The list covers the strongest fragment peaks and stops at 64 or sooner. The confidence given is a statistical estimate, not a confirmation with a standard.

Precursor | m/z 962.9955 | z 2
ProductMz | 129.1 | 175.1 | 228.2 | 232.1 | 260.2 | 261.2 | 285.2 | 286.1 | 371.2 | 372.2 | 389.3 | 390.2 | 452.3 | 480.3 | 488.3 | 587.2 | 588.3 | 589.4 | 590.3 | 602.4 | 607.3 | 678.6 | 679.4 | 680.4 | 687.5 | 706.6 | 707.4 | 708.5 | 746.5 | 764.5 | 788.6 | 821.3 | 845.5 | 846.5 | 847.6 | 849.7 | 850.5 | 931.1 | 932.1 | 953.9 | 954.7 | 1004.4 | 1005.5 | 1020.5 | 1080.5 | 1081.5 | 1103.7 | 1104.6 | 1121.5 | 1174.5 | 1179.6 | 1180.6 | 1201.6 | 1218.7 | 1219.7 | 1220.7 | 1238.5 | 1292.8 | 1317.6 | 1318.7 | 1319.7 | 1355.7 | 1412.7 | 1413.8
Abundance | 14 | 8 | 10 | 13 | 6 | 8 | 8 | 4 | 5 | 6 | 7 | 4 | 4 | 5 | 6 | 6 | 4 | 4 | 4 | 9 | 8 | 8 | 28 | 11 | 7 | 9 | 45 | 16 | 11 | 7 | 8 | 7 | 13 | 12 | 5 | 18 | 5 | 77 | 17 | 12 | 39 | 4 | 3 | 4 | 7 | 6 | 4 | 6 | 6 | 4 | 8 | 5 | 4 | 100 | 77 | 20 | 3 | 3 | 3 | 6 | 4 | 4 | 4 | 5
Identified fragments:
y10 1218.7
y10 13C 1219.7
b7 707.4
a7 679.4
y15++ 849.7
b7 13C 708.5
y7 845.5
precursor-H2O++ 953.9
y6 746.5
b2 228.2
y11++ 678.6
b3 285.2
y1 175.1
b11 1179.6
b10 1080.5
y13++ 764.5
y9 1121.5
y9-NH3 1104.6
b10 13C 1081.5
b11 13C 1180.6
y12 13C 1413.8
y12 1412.7
y9-H2O 1103.7
y10-NH3 1201.6
y11 1355.7
b12 1292.8
First choice: VQGIDGHPYIVLNNTER (0.99)
Mods: none; Molecular formula: C84H133N25O27; Monoisotopic mass: 1923.9803 Da; Error: -2.0 ppm; Backbone bonds with an ion: 11 of 16; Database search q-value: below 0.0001; From protein: Cingulin-like protein 1 (Cgnl1, Q6AW69); Position in protein: 46-62

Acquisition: The biological source of the sample is Mus musculus. Sample details: strain: TX1072 female embryonic stem cell line or derived clone; material: embryonic stem cell nuclear extract; extract: anti-FLAG immunoprecipitation, on-bead digest. Digestion enzyme: trypsin. The mass spectrometer used was Orbitrap Fusion, with HCD as the fragmentation method. Fragment m/z values are accurate only to about 0.5.